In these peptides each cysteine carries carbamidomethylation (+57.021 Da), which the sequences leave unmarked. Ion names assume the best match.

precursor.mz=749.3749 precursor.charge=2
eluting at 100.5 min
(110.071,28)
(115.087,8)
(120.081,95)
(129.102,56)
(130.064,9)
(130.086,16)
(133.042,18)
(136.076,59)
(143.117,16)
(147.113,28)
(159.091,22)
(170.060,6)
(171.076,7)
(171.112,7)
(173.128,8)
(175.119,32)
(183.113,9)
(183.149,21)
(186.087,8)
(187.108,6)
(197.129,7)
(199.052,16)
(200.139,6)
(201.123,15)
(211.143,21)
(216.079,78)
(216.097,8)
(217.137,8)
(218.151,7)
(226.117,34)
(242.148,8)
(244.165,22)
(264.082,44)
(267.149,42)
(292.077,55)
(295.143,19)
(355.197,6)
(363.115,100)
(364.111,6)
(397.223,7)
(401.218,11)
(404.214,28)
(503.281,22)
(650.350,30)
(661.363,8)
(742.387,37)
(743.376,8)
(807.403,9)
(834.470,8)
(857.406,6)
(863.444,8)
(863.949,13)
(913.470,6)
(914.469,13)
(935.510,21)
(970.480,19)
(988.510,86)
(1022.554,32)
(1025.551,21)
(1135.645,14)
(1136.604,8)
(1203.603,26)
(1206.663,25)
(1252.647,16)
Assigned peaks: 147.113 (y1), 218.151 (y2), 404.214 (y4), 503.281 (y5), 650.350 (y6), 834.470 (y8), 935.510 (y9), 1022.554 (y10), 1135.645 (y11), 1206.663 (y12), 292.077 (b2), 363.115 (b3), 129.102 (y1-H2O), 130.086 (y1-NH3), 200.139 (y2-H2O), 201.123 (y2-NH3), 133.042 (a1), 264.082 (a2), 120.081 (imm. F)
Sequence: CMALSTAIFVGEAK
Chance of being right: 0.99
Runners-up: -
Modifications: only the fixed ones; Formula: C65H108N16O20S2; Theoretical neutral mass: 1496.7367 Da; Error: -1.0 ppm; Matched intensity: 43%; Order taken from the database: C1-M2, A7-I8, G11-E12

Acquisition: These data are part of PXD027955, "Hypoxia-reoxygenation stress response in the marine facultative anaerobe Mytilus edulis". The sample was sourced from Mytilus edulis. The protein sample was treated with trypsin for digestion. MS used: Q Exactive.